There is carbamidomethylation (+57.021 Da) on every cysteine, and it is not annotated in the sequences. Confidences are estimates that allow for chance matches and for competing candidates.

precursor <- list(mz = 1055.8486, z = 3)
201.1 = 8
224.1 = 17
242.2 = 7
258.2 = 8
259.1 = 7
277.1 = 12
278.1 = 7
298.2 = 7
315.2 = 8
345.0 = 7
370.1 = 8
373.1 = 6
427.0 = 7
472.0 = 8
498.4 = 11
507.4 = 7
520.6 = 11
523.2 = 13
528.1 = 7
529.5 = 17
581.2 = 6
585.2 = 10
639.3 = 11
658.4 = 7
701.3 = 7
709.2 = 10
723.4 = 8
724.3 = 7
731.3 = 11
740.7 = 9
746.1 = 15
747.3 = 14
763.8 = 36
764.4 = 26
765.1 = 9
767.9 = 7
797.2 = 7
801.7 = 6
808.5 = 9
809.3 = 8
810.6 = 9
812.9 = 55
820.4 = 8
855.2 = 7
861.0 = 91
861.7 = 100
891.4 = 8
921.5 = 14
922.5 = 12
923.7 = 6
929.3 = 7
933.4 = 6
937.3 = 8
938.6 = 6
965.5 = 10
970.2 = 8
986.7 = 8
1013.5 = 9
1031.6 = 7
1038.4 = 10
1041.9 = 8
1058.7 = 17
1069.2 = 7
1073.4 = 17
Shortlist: {"RGGGGSGGGGTQGAEEEPPPPLQAVLVADSFNR picked at isotope +1": "weak, 60%", "RGGGGSGGGGTQ[Deamidated]GAEEEPPPPLQAVLVADSFNR": "very weak, 10%", "RGGGGSGGGGTQGAEEEPPPPLQ[Deamidated]AVLVADSFNR": "very weak, 5%"}
Annotated peaks under the best match: 523.2 (y_4), 529.5 (b_14²⁺ or b_7), 658.4 (b_16²⁺), 709.2 (y_6), 763.8 (y_14²⁺), 808.5 (y_7), 812.9 (y_15²⁺), 861.0 (y_16²⁺), 921.5 (y_8), 929.3 (b_12), 1073.4 (b_24²⁺)

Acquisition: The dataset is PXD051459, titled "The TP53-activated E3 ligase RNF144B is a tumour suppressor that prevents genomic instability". The sample analysed here came from Mus musculus. The sample: material: oncogene-expressing (E1A, HRas G12V) mouse embryonic fibroblasts; genotype: Rnf144b knockdown (shRNA); medium: DMEM with 10% FBS. The proteins had been digested by trypsin. Mass spectrometer: Orbitrap Eclipse. Fragmentation method: HCD. Fragment tolerance: 0.5 m/z.